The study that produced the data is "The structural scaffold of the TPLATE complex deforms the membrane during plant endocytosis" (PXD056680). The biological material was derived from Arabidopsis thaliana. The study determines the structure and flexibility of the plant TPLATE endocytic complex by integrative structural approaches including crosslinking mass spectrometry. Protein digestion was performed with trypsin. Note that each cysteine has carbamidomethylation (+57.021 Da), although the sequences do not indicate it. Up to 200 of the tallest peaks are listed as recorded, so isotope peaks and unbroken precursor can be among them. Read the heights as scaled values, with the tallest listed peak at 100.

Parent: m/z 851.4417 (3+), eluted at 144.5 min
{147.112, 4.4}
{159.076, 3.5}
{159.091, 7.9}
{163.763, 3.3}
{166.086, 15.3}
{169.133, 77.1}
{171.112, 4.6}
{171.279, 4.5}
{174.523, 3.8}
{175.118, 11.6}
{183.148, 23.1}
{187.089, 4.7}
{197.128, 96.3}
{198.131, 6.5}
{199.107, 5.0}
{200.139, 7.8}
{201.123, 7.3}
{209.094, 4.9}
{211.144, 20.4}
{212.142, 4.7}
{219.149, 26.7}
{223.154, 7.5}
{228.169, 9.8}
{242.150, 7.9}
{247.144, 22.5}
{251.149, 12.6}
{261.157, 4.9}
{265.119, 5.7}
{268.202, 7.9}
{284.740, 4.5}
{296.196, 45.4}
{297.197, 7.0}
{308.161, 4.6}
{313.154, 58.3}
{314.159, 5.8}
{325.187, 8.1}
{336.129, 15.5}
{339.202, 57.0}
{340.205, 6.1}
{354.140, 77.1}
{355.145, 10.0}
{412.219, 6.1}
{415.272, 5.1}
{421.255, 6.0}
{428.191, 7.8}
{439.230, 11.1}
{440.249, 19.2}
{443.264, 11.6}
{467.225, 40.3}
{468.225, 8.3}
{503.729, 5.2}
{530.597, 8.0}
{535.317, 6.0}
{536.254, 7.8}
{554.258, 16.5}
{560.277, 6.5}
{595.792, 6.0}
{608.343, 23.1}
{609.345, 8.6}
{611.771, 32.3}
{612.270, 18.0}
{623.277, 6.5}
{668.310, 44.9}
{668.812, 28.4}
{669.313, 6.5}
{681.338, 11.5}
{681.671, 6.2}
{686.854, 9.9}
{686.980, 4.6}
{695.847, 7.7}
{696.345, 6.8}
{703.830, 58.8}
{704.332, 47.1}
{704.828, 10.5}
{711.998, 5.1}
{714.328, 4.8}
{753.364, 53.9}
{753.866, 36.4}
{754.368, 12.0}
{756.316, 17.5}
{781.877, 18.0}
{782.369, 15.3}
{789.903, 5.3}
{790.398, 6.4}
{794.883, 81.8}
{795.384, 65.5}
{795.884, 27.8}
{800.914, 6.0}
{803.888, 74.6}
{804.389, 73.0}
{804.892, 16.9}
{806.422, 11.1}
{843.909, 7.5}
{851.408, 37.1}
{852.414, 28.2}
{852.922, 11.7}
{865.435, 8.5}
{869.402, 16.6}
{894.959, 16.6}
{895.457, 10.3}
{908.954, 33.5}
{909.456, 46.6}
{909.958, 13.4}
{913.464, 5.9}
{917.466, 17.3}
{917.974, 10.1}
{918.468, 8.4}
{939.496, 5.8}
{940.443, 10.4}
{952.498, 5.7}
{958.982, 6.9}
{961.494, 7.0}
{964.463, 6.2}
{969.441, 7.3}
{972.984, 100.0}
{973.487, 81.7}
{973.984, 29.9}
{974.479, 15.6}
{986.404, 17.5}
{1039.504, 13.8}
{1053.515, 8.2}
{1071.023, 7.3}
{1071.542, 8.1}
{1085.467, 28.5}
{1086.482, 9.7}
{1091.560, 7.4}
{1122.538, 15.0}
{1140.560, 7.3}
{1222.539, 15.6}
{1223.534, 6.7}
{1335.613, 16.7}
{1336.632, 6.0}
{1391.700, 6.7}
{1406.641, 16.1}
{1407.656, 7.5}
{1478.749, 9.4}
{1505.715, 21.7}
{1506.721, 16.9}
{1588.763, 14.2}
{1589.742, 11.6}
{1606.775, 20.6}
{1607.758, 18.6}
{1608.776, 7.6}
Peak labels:
y1 +F	166.086
y2 +F	313.154
y3 +V	412.219
y5 +PV	608.343
b3 +SEH	354.140
b4 +I	467.225
b5 +S	554.258
b7 +SD	756.316
b9 +TE	986.404
b10 +V	1085.467
b11 +H	1222.539
b11 2+	611.771
b12 +L	1335.613
b12 2+	668.310
b13 +A	1406.641
b13 2+	703.830
b14 +V	1505.715
b14 2+	753.364
b15 +T	1606.775
b15 2+	803.888
b17 2+ +PL	908.954
b18 2+ +Q	972.984
b3-H2O	336.129
b6-H2O	623.277
b15-H2O	1588.763
b15-H2O 2+	794.883
b18-NH3 2+	964.463
a4	439.230
internal-PV-CO	169.133
internal-AV	171.112
internal-PL-CO	183.148
internal-PV	197.128
internal-TP	199.107
internal-IS	201.123
internal-PL	211.144
internal-VF-CO	219.149
internal-HI-CO	223.154
internal-LQ	242.150
internal-VF	247.144
internal-HI	251.149
internal-PVV	296.196
internal-QPV	325.187
internal-PLQ	339.202
internal-VHLA	421.255
internal-TPLQ	440.249
internal-PVVF	443.264
internal-PV isotope	198.131
internal-PVV isotope	297.197
y2 isotope	314.159
internal-PLQ isotope	340.205
b3 isotope	355.145
b4 isotope	468.225
y5 isotope	609.345
b11 2+ isotope	612.270
b12 2+ isotope	668.812
b12 2+ 2nd isotope	669.313
b13 2+ isotope	704.332
b13 2+ 2nd isotope	704.828
b14 2+ isotope	753.866
b14 2+ 2nd isotope	754.368
b15-H2O 2+ isotope	795.384
b15-H2O 2+ 2nd isotope	795.884
b15 2+ isotope	804.389
b15 2+ 2nd isotope	804.892
b17 2+ isotope	909.456
b17 2+ 2nd isotope	909.958
b18 2+ isotope	973.487
b18 2+ 2nd isotope	973.984
b18 2+ 3rd isotope	974.479
b11 isotope	1223.534
b13 isotope	1407.656
b14 isotope	1506.721
Possible peptides:
#1 SEHISSDTEVHLAVTPLQPVVFF (prob. 99%)
Modified residues: none
Elemental formula: C117H178N28O36
Theoretical neutral mass: 2551.2959 Da
Precursor mass error: +2.9 ppm
Matched intensity: 76%
Bonds covered: 16 of 22
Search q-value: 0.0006
Peptide ends: one end was not made by the enzyme
Residues whose order the peaks leave open: S1-H3, S6-D7, T8-E9, P16-L17, P19-V20